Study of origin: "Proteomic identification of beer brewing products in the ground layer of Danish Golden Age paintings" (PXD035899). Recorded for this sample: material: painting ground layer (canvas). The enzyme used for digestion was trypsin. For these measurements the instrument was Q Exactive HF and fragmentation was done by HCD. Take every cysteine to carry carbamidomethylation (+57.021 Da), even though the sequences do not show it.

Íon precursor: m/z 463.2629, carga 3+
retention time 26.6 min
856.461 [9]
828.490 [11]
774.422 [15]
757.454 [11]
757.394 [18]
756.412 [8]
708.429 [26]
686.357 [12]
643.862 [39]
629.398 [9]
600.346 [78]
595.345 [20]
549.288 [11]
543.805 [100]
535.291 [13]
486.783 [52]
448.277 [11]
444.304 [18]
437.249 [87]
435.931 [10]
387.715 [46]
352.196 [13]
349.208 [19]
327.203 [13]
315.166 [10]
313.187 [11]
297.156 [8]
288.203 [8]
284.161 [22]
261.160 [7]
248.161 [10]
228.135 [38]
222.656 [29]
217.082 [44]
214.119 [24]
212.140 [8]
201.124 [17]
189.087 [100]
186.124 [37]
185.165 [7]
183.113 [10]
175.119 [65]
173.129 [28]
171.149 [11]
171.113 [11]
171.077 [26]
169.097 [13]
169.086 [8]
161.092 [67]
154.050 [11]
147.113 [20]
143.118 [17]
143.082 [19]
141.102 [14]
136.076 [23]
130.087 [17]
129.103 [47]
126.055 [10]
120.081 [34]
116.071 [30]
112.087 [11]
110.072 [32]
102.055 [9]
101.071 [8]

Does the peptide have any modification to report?
No modifications to list.

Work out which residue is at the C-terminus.
R (arginine).

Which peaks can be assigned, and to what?
175.119 is y1 +R, 444.304 is y3 +LR, 222.656 is y3++, 352.196 is y6++ +GSD, 774.422 is y7 +A, 387.715 is y7++, 437.249 is y8++ +V, 486.783 is y9++ +V, 543.805 is y10++ +N, 600.346 is y11++ +L, 643.862 is y12++ +S, 189.087 is b2 +TS, 686.357 is y6-NH3, 756.412 is y7-H2O, 757.394 is y7-NH3, 856.461 is y8-NH3, 535.291 is y10-NH3++, 171.077 is b2-H2O, 284.161 is b3-H2O, 161.092 is a2, 143.118 is internal-VA-CO, 171.113 is internal-VA, 173.129 is internal-SL-CO, 183.113 is internal-SL-H2O, 186.124 is internal-NV-CO, 201.124 is internal-SL, 214.119 is internal-NV, 228.135 is internal-LN, 297.156 is internal-SLN-H2O, 313.187 is internal-NVV, 315.166 is internal-SLN, 327.203 is internal-LNV, 112.087 is R-NH3 immonium

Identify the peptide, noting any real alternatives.
TSLNVVAGSDLRR, firm, 99%

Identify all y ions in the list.
y1, y3, y6, y7, y8, y9, y10, y11 and y12.

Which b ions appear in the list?
b2.

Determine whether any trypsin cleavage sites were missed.
The peptide has 1, after R12.

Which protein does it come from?
Pyruvate kinase 1 (CDC19, P00549, Saccharomyces cerevisiae), residues 8 to 20.